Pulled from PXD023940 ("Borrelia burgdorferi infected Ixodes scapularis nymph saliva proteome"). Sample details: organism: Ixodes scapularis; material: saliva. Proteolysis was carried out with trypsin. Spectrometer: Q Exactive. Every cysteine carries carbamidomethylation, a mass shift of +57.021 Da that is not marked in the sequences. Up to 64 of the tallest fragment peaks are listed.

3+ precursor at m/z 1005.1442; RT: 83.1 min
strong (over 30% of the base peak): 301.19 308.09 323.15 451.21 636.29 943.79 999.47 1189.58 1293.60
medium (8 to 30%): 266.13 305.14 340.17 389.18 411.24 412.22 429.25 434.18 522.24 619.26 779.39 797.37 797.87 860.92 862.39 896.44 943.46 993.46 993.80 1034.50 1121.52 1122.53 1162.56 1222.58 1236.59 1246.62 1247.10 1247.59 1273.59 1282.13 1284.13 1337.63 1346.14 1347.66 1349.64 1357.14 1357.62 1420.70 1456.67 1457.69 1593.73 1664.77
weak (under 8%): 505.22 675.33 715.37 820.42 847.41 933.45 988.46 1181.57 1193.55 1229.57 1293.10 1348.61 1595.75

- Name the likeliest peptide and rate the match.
  ANHQANPEFLNLAHYATSTW[Dioxidation]SAQQPGK (0.90)

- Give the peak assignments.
  301.19 (y3), 429.25 (y4), 715.37 (y7), 933.45 (y8), 1034.50 (y9), 1121.52 (y10), 1222.58 (y11), 1293.60 (y12), 1456.67 (y13), 1593.73 (y14), 797.37 (y14^2+), 1664.77 (y15), 1189.58 (y21^2+), 1246.62 (y22^2+), 1282.13 (y23^2+), 1346.14 (y24^2+), 323.15 (b3), 451.21 (b4), 522.24 (b5), 636.29 (b6), 862.39 (b8), 505.22 (b9^2+), 1122.53 (b10), 1236.59 (b11), 1349.64 (b12), 675.33 (b12^2+), 1420.70 (b13), 779.39 (b14^2+), 860.92 (b15^2+), 896.44 (b16^2+), 1193.55 (b21^2+), 1293.10 (b23^2+), 1357.14 (b24^2+), 411.24 (y4-H2O), 412.22 (y4-NH3), 1273.59 (y23-NH3^2+), 1337.63 (y24-NH3^2+), 305.14 (b3-H2O), 434.18 (b4-NH3), 619.26 (b6-NH3), 1348.61 (b24-NH3^2+), 999.47 (precursor-NH3^3+), 266.13 (internal HQ), 797.87 (y14^2+ M+1)

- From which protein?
  Salivary cystatin-L (IscW_ISCW018603, B7PKZ2, Ixodes scapularis), residues 30 to 56; it is shared, with other genes numbering 1.

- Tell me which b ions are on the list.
  b3, b4, b5, b6, b8, b9, b10, b11, b12, b13, b14, b15, b16, b21, b23 and b24.

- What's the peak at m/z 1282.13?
  m/z 1282.13 corresponds to y23^2+, i.e. the last 23 residues (ANPEFLNLAHYATSTWSAQQPGK), charge 2+.